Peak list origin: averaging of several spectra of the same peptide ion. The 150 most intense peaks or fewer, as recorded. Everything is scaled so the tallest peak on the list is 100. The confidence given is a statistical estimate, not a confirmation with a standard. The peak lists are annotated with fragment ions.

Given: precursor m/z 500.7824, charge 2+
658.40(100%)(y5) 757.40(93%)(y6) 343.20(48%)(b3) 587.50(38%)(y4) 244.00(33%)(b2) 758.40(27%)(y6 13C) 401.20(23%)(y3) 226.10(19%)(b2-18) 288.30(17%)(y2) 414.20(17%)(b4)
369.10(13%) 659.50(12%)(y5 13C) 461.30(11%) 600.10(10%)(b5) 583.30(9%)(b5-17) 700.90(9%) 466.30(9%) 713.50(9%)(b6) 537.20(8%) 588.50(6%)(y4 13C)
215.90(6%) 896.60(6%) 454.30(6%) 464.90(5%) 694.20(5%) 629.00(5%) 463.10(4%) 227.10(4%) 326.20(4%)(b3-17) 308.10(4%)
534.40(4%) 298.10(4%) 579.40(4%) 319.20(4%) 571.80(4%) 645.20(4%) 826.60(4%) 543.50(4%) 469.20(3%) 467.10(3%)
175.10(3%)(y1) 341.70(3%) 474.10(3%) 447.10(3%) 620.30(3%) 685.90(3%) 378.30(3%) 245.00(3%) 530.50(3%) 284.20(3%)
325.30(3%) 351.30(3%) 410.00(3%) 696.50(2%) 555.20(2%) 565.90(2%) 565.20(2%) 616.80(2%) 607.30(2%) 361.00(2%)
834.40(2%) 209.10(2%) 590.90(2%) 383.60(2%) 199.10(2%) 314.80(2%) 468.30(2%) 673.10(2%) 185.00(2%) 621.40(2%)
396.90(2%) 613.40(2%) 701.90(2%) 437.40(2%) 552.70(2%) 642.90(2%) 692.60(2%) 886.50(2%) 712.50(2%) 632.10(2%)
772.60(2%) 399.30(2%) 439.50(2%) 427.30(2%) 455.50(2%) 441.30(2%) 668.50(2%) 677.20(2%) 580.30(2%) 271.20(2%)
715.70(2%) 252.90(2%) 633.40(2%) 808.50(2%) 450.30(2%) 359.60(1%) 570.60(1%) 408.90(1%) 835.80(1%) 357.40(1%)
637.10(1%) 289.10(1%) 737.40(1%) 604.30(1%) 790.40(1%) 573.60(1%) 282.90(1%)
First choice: NEVAWLLR (very high, 99%)
Chemical formula: C46H73N13O12 | Theoretical neutral mass: 999.5502 Da | Intensity explained: 64% | Backbone bonds with an ion: 6 of 7 | Protein match: Pof6 interactor protein 1 (sip1, O42998) | Residues whose order the peaks leave open: N1-E2

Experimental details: Sample species: Schizosaccharomyces pombe. Tandem mass spectra were obtained by CID. MS2 resolution: low (0.5 m/z tolerance).